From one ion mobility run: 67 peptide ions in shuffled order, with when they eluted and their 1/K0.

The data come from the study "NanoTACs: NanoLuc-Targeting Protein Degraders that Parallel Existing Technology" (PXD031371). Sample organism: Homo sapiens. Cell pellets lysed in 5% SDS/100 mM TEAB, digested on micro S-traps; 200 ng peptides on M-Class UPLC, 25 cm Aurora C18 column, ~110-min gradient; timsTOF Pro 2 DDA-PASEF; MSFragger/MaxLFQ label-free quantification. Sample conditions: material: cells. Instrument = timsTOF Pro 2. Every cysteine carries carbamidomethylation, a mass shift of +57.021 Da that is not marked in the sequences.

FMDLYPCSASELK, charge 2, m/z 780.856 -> 1/K0 1.022, RT 85.8 min
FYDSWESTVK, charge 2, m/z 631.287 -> 1/K0 0.904, RT 69.4 min
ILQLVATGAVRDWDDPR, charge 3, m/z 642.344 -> 1/K0 0.900, RT 88.0 min
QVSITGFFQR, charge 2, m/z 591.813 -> 1/K0 0.887, RT 86.3 min
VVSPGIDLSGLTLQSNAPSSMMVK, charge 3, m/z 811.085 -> 1/K0 0.947, RT 100.7 min
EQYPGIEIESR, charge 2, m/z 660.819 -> 1/K0 0.919, RT 63.3 min
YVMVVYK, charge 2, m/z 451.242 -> 1/K0 0.771, RT 55.8 min
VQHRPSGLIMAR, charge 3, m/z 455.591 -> 1/K0 0.788, RT 39.6 min
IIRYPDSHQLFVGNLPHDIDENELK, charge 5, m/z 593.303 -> 1/K0 0.916, RT 88.6 min
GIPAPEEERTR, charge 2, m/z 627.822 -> 1/K0 0.926, RT 37.2 min
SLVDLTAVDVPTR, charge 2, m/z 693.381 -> 1/K0 0.962, RT 88.3 min
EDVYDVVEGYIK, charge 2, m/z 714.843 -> 1/K0 0.961, RT 100.1 min
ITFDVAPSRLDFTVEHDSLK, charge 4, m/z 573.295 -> 1/K0 0.856, RT 90.5 min
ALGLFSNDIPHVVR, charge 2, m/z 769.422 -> 1/K0 1.042, RT 88.1 min
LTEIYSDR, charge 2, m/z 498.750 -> 1/K0 0.830, RT 44.8 min
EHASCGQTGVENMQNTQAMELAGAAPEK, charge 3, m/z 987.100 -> 1/K0 1.065, RT 67.6 min
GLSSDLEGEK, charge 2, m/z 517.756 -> 1/K0 0.818, RT 44.2 min
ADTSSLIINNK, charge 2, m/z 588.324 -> 1/K0 0.897, RT 80.1 min
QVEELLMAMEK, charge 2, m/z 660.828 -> 1/K0 0.947, RT 88.5 min
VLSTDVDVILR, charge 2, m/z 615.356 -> 1/K0 0.909, RT 84.6 min
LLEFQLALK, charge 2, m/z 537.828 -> 1/K0 0.867, RT 93.3 min
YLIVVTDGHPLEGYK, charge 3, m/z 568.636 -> 1/K0 0.871, RT 78.4 min
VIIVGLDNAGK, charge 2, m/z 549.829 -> 1/K0 0.870, RT 66.1 min
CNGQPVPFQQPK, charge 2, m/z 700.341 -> 1/K0 0.938, RT 49.2 min
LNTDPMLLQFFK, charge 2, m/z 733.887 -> 1/K0 0.997, RT 106.1 min
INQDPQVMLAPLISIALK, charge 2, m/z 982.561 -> 1/K0 1.196, RT 112.8 min
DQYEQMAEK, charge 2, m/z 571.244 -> 1/K0 0.864, RT 40.5 min
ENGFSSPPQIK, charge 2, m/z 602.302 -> 1/K0 0.862, RT 52.5 min
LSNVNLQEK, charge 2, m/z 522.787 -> 1/K0 0.845, RT 40.5 min
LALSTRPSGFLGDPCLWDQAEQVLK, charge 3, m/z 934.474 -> 1/K0 0.998, RT 106.8 min
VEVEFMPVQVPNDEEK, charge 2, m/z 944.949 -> 1/K0 1.107, RT 89.4 min
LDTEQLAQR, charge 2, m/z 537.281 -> 1/K0 0.850, RT 44.8 min
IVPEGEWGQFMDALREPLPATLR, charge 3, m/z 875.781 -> 1/K0 0.965, RT 109.0 min
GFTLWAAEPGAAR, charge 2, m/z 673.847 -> 1/K0 0.933, RT 85.1 min
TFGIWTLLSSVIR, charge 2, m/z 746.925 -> 1/K0 1.016, RT 118.6 min
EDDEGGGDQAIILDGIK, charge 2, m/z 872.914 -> 1/K0 1.085, RT 83.4 min
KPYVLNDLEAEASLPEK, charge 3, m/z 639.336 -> 1/K0 0.877, RT 83.1 min
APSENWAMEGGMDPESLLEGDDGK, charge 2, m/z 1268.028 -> 1/K0 1.250, RT 101.2 min
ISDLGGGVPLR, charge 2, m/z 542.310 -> 1/K0 0.875, RT 62.5 min
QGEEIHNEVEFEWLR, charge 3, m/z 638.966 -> 1/K0 0.828, RT 87.3 min
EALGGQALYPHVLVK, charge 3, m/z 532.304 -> 1/K0 0.836, RT 75.0 min
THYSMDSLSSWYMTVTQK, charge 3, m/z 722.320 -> 1/K0 0.845, RT 95.4 min
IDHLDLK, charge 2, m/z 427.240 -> 1/K0 0.769, RT 48.9 min
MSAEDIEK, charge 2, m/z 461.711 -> 1/K0 0.797, RT 40.6 min
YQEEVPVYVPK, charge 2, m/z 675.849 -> 1/K0 0.929, RT 68.2 min
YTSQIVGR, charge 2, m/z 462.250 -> 1/K0 0.784, RT 38.2 min
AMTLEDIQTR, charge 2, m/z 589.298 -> 1/K0 0.882, RT 60.8 min
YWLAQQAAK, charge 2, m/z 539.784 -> 1/K0 0.870, RT 54.0 min
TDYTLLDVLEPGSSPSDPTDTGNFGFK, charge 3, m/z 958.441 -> 1/K0 0.963, RT 109.4 min
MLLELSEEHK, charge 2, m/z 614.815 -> 1/K0 0.917, RT 57.2 min
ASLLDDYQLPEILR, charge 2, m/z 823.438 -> 1/K0 1.051, RT 105.5 min
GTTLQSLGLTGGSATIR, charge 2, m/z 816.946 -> 1/K0 1.043, RT 79.8 min
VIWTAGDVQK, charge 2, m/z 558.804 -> 1/K0 0.867, RT 55.7 min
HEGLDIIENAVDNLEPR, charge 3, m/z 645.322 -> 1/K0 0.882, RT 68.4 min
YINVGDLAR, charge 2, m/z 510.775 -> 1/K0 0.826, RT 65.2 min
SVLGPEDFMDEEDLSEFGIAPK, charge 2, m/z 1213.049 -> 1/K0 1.265, RT 108.9 min
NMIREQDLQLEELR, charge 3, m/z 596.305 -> 1/K0 0.815, RT 75.5 min
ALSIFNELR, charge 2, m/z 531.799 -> 1/K0 0.850, RT 88.3 min
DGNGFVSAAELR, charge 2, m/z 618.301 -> 1/K0 0.914, RT 69.0 min
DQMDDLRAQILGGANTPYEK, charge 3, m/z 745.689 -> 1/K0 0.899, RT 91.4 min
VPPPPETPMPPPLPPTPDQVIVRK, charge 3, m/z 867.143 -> 1/K0 0.981, RT 89.2 min
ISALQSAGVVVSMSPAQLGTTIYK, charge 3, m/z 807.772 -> 1/K0 0.925, RT 102.1 min
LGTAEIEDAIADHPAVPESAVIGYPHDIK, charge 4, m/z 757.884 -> 1/K0 1.021, RT 94.4 min
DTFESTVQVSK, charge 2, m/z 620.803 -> 1/K0 0.887, RT 53.8 min
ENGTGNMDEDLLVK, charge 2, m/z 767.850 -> 1/K0 0.980, RT 67.1 min
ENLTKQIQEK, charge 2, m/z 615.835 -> 1/K0 0.912, RT 68.2 min
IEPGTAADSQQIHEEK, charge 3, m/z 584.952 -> 1/K0 0.840, RT 40.0 min